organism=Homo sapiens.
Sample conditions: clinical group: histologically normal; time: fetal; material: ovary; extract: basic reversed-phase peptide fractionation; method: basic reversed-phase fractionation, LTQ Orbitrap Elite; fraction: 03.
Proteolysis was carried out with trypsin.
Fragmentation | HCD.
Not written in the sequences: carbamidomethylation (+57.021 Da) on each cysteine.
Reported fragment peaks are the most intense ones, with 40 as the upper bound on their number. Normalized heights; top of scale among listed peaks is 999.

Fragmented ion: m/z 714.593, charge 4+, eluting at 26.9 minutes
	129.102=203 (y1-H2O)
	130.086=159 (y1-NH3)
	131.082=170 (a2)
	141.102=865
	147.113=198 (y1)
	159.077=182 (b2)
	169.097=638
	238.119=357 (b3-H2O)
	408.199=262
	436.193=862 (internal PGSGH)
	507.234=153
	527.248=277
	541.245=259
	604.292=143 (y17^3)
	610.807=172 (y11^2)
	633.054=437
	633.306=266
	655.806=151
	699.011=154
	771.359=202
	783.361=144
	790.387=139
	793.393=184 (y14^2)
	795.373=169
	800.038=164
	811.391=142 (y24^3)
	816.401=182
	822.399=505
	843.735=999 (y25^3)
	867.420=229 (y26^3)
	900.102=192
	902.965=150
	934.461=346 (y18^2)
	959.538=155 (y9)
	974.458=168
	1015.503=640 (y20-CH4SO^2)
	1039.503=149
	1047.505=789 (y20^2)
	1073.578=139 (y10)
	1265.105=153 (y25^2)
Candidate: ASPAPGSGHPEGPGAHLDM[+15.9949]NSLDRAQAAK
Match confidence: 90%
PTMs: oxidation on M19
Molecular formula: C118H187N39O42S
Calculated mass: 2854.3417 Da
Matched intensity: 53%
Source protein: Mitochondrial import receptor subunit TOM70 (TOMM70, O94826)
Protein positions: 90-118
Observed mass: 2854.343 Da